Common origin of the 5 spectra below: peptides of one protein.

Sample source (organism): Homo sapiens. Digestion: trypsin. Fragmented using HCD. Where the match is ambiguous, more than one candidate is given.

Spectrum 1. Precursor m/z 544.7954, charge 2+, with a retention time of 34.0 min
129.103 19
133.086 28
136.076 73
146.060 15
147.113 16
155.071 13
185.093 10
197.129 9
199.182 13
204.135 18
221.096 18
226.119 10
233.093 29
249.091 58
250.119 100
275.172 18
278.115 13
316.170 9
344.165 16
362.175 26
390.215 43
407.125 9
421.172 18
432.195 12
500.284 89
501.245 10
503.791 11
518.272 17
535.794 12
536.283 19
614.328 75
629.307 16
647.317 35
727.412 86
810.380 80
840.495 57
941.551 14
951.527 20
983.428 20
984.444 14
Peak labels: 500.284 -> y5; 727.412 -> y7; 614.328 -> y6; 249.091 -> b2; 840.495 -> y8; 362.175 -> b3; 129.103 -> y1-H2O; 536.283 -> precursor-NH3++; 221.096 -> a2; 275.172 -> y3; 147.113 -> y1; 344.165 -> b3-H2O; 941.551 -> y9; 535.794 -> precursor-H2O++; 226.119 -> int(PQ); 185.093 -> b2-CH4SO
Call: M(+15.99)TLINPQGAK (secure, 99%)

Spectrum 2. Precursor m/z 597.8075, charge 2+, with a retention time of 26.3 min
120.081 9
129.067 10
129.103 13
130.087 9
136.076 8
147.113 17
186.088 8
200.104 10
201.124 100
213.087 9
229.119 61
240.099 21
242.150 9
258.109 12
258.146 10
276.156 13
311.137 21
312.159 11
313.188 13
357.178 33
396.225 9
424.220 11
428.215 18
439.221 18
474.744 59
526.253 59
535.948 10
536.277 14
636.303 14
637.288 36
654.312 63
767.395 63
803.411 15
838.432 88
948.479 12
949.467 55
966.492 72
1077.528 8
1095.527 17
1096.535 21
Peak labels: 201.124 -> a2; 838.432 -> y7; 966.492 -> y8; 767.395 -> y6; 654.312 -> y5; 229.119 -> b2; 474.744 -> y8-H2O++; 526.253 -> y4; 949.467 -> y8-NH3; 637.288 -> y5-NH3; 357.178 -> b3; 240.099 -> int(EQ-H2O); 1096.535 -> y9 isotope; 428.215 -> b4; 439.221 -> y3; 147.113 -> y1; 1095.527 -> y9; 636.303 -> y5-H2O; 276.156 -> y2; 313.188 -> int(QAI); 129.103 -> y1-H2O; 258.109 -> int(EQ); 948.479 -> y8-H2O; 258.146 -> y2-H2O; 200.104 -> int(QA); 130.087 -> y1-NH3; 242.150 -> int(IQ); 1077.528 -> y9-H2O; 136.076 -> Y immonium
Call: VEQAIQSYEK (secure, 99%)

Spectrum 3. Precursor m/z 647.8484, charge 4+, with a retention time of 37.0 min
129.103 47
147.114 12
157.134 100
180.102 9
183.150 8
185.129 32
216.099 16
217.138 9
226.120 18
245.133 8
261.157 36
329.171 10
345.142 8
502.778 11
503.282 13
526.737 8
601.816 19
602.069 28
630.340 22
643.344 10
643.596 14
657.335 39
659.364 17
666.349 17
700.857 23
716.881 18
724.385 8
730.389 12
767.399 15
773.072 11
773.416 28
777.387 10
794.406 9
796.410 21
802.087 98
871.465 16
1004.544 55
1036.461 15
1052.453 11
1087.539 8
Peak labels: 157.134 -> a2; 802.087 -> y20+++; 1004.544 -> y8; 129.103 -> y1-H2O; 261.157 -> y2; 185.129 -> b2; 602.069 -> y20++++ isotope; 773.416 -> y13++; 601.816 -> y20++++; 716.881 -> y12++; 659.364 -> y11++; 666.349 -> y5; 216.099 -> int(SQ); 643.596 -> precursor-NH3++++; 503.282 -> y4; 147.114 -> y1; 730.389 -> y18+++; 502.778 -> y8++; 773.072 -> y19+++; 643.344 -> precursor-H2O++++; 777.387 -> y6-NH3; 794.406 -> y6; 345.142 -> int(SQE)
Call: ALSQEEKEKLDANKPIQYLENK (secure, 99%)

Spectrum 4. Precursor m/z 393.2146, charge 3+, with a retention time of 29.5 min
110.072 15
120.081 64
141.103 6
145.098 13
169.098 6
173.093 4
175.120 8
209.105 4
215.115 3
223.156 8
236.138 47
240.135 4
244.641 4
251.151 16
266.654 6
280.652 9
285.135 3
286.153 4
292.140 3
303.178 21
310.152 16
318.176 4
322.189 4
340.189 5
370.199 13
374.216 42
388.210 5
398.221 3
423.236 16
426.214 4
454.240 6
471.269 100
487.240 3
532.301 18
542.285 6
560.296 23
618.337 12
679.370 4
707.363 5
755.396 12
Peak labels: 471.269 -> y5; 120.081 -> F immonium; 236.138 -> y5++; 374.216 -> y4; 560.296 -> b5; 303.178 -> y3; 532.301 -> a5; 310.152 -> b3; 423.236 -> b4; 251.151 -> int(HL); 110.072 -> H immonium; 145.098 -> a2; 618.337 -> y6; 755.396 -> y7; 280.652 -> b5++; 223.156 -> int(HL-CO); 175.120 -> y1; 141.103 -> int(PA-CO); 454.240 -> y5-NH3; 169.098 -> int(PA); 542.285 -> b5-H2O; 388.210 -> int(HLH); 707.363 -> b6; 209.105 -> int(AH); 173.093 -> b2; 240.135 -> int(PAA); 679.370 -> a6; 286.153 -> y3-NH3; 322.189 -> int(AHL); 292.140 -> b3-H2O; 398.221 -> int(LHF); 285.135 -> int(HF); 215.115 -> y2-NH3
Call: TAHLHFPAAGR (secure, 99%)

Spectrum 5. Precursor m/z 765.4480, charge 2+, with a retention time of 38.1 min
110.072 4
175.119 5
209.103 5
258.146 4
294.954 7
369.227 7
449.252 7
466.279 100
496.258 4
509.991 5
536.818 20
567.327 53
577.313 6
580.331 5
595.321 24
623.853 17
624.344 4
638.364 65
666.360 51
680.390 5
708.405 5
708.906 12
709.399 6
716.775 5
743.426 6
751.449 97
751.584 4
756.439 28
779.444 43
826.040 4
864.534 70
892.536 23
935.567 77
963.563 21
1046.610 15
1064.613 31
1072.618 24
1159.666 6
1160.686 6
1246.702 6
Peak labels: 466.279 -> y4; 751.449 -> y7; 935.567 -> y9; 864.534 -> y8; 638.364 -> y6; 567.327 -> y5; 666.360 -> b7; 779.444 -> b8; 1064.613 -> b11; 756.439 -> precursor-H2O++; 595.321 -> b6; 1072.618 -> y10; 892.536 -> b9; 963.563 -> b10; 536.818 -> y10++; 623.853 -> y12++; 1046.610 -> b11-H2O; 708.906 -> y14++; 449.252 -> y4-NH3; 369.227 -> y3; 1159.666 -> y11; 577.313 -> b6-H2O; 1246.702 -> y12; 175.119 -> y1; 209.103 -> int(HA); 580.331 -> y11++; 680.390 -> y13++; 258.146 -> int(GLS); 110.072 -> H immonium
Call: LGLSSHAIIATPPPR (secure, 99%)

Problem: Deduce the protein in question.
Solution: von Willebrand factor A domain-containing protein 3B (VWA3B, Q502W6).

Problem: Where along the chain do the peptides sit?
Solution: MTLINPQGAK (905-914), VEQAIQSYEK (922-931), ALSQEEKEKLDANKPIQYLENK (940-961), TAHLHFPAAGR (1246-1256), LGLSSHAIIATPPPR (1257-1271).

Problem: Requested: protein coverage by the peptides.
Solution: The covered part amounts to 68 of 1294 residues (5%).